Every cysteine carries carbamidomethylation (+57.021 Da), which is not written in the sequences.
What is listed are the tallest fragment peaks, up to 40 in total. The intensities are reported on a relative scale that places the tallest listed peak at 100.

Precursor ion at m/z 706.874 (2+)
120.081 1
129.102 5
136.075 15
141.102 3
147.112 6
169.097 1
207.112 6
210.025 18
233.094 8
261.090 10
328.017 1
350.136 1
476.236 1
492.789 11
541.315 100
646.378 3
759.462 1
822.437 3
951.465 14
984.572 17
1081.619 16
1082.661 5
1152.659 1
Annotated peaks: 147.112 y1 +K | 646.378 y6 | 759.462 y7 +I | 984.572 y9 +PQ | 492.789 y9(2+) | 1081.619 y10 +P | 541.315 y10(2+) | 1152.659 y11 +A | 261.090 b2 +EM | 129.102 y1-H2O | 233.094 a2 | 141.102 internal-AP-CO | 169.097 internal-AP
Possible peptides:
* EMAPPQISAEVLK - high
Theoretical neutral mass: 1411.7381 Da | Matched intensity: 74% | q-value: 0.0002 | Protein match: Chaperone protein DnaK (dnaK, Q88DU2) | Observed mass: 1411.733 Da

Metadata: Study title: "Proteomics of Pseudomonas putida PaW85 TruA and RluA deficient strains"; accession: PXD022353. Sample: Pseudomonas putida KT2440. Sample details: strain: PaW85 (KT2440 isogenic); material: whole cells; genotype: wild type; medium: M9 glucose + casamino acids; time: mid-log phase. Protease used: trypsin. Instrument | LTQ Orbitrap XL.